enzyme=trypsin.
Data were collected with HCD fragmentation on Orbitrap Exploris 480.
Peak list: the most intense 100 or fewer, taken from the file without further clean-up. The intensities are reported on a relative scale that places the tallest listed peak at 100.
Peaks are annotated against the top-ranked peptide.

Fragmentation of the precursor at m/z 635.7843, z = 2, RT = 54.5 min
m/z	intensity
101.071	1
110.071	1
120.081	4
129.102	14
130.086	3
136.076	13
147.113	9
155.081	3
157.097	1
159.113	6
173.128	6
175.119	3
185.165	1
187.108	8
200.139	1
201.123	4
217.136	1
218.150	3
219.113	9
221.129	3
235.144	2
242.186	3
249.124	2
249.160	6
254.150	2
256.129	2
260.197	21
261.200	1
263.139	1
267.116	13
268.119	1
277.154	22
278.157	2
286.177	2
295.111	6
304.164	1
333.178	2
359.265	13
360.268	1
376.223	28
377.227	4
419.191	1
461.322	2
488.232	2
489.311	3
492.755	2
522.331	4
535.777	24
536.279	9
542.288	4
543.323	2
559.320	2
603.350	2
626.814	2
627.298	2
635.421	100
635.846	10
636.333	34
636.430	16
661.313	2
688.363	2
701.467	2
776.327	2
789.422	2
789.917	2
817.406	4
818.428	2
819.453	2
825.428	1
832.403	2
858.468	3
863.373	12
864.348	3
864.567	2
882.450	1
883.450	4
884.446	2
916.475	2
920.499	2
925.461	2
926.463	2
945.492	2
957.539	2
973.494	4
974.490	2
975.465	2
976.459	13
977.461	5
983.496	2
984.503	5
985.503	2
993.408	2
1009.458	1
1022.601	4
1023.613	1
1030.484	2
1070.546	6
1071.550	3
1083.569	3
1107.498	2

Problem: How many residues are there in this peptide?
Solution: Its length is 10 residues.

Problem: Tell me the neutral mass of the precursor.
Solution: Mass (neutral) 1269.554 Da, computed as (m/z − 1.00728) × 2.

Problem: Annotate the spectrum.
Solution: 175.12 [y1 +R], 304.16 [y2 +E], 661.31 [y5 +EVE], 863.37 [y7 +SD], 976.46 [y8 +I], 1107.50 [y9 +M], 295.11 [b2 +YM], 267.12 [a2], 136.08 [imm(Y)], 268.12 [a2 iso1], 977.46 [y8 iso1]

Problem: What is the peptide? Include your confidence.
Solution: YMISDEVEER
Assignment confidence: firm, 99%
Probable co-eluting peptide: TVPGVEEGVVER [z=2] - 201.12 [b2], 559.32 [y5], 688.36 [y6], 817.41 [y7], 916.48 [y8], 973.49 [y9], 1070.55 [y10]